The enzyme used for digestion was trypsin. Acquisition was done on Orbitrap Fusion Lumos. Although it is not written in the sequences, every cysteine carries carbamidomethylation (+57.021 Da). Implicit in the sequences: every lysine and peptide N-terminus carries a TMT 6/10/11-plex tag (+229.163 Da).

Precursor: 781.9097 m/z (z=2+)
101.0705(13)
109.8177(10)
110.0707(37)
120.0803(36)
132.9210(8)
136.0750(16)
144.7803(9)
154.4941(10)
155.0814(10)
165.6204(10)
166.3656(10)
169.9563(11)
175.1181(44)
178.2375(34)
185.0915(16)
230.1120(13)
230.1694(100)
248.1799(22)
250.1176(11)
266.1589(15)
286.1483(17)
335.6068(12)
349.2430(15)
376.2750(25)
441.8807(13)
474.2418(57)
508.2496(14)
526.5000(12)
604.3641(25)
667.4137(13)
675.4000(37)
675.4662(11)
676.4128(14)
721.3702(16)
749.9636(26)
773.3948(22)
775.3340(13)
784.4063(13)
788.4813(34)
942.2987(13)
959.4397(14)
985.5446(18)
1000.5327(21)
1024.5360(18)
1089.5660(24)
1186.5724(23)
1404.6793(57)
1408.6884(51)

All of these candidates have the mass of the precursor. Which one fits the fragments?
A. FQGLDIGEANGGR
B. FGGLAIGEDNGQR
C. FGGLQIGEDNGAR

FGGLAIGEDNGQR, option B. Matched ions (b and y): 6 for A, 9 for B and 4 for C.

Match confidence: confident
Assigned peaks:
- whole tag, 230.1694
- y4+, 474.2418
- y1+, 175.1181
- b5+, 675.4000
- imm. F, 120.0803
- b6+, 788.4813
- b4+, 604.3641
- b9+, 1089.5660
- y12+, 1186.5724
- precursor-NH3++, 773.3948
- y2-NH3+, 286.1483
- a1+, 349.2430
- y9+, 959.4397
- imm. Q, 101.0705
- y7+, 775.3340